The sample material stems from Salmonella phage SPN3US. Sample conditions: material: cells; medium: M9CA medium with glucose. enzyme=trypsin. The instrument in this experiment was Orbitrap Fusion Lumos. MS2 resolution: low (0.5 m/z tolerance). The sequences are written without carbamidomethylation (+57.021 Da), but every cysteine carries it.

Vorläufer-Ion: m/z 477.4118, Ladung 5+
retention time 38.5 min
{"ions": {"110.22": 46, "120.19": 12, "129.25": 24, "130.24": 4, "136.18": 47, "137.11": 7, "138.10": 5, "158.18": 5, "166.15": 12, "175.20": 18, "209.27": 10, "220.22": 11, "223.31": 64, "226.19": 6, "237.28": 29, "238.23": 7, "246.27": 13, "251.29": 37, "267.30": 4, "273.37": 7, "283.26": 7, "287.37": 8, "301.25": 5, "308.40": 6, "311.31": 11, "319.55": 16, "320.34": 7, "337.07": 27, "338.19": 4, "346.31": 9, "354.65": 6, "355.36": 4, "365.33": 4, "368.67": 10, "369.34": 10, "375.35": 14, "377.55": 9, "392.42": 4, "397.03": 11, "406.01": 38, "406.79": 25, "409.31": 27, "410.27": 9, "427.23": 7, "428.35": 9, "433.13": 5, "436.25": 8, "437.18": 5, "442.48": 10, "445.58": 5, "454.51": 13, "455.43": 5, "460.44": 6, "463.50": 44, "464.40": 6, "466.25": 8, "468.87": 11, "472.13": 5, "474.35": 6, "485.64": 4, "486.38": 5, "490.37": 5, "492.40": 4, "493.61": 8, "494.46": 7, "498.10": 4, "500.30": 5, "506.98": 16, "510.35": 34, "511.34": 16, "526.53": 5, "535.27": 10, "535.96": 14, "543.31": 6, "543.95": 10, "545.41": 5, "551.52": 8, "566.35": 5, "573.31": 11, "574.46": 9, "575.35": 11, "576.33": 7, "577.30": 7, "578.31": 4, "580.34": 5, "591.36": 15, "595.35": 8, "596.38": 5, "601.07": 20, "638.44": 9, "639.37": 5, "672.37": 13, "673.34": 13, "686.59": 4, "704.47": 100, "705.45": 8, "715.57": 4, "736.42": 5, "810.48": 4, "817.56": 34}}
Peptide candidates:
#1 VHAQHYFSDDNGSDGDKTYAR, probability 99%
Elemental formula: C101H143N31O37 | Precursor mass error: -1.5 ppm | Explained intensity: 35% | Bond coverage: 14 of 20 | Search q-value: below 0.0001 | Precursor neutral mass: 2382.023 Da
Peak annotations: 110.22 is Imm-H, 120.19 is Imm-F, 136.18 is Imm-Y, 158.18 is y_1-NH3, 175.20 is y_1, 209.27 is a_2, 237.28 is b_2, 246.27 is y_2, 406.01 is y_7^2, 409.31 is y_3, 410.27 is y_3 M+1, 436.25 is b_4, 442.48 is b_7^2, 463.50 is y_8^2, 506.98 is y_9^2, 510.35 is y_4, 511.34 is y_4 M+1, 535.27 is y_10^2, 573.31 is b_5, 601.07 is b_10^2, 638.44 is y_5, 810.48 is y_7